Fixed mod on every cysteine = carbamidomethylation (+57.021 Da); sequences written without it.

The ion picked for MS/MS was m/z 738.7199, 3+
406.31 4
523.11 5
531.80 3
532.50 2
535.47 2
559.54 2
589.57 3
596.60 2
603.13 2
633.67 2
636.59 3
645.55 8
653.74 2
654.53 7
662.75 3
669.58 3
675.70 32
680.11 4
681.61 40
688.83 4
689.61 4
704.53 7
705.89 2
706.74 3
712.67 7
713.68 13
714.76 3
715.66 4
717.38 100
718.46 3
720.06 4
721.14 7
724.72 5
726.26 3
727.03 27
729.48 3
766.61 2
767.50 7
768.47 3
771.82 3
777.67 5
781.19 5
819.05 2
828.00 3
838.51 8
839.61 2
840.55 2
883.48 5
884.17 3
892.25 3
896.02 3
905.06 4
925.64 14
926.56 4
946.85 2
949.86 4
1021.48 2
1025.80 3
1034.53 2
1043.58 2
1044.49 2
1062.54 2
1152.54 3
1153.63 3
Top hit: GDGSDQTK(+6.02)PLFHSAILETSAK(+6.02) (prob. 0.99)
Modified residues: a heavy SILAC label on K8 and a heavy SILAC label on K21 | Calculated monoisotopic mass: 2213.1367 Da | Intensity explained: 32% | Bonds covered: 7 of 20 | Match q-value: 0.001 | Protein's organism: Saccharomyces cerevisiae | Neutral mass: 2213.138 Da | Order not fixed by the main ion series: G1-D2, G3-Q6, T7-F11, L16-K21
Fragment ions: 645.55 is b12^2, 654.53 is y6, 675.70 is y19-H2O^3, 681.61 is y19^3, 767.50 is y7, 768.47 is y7 isotope, 828.00 is y15^2, 838.51 is y8, 839.61 is y8 isotope, 925.64 is y9, 926.56 is y9 isotope, 1062.54 is y10, 1152.54 is b11, 1153.63 is b11 isotope

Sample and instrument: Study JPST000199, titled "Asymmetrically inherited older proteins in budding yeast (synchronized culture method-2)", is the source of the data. The sample was obtained from Saccharomyces cerevisiae. Conditions of this sample: run type: fraction series; material: mother cells; time: one synchronized cell cycle from virgin G1 cells; fraction: 9. Proteolysis: trypsin. The peptides were measured on LTQ Orbitrap. The fragment scans are low resolution (about ±0.5 m/z).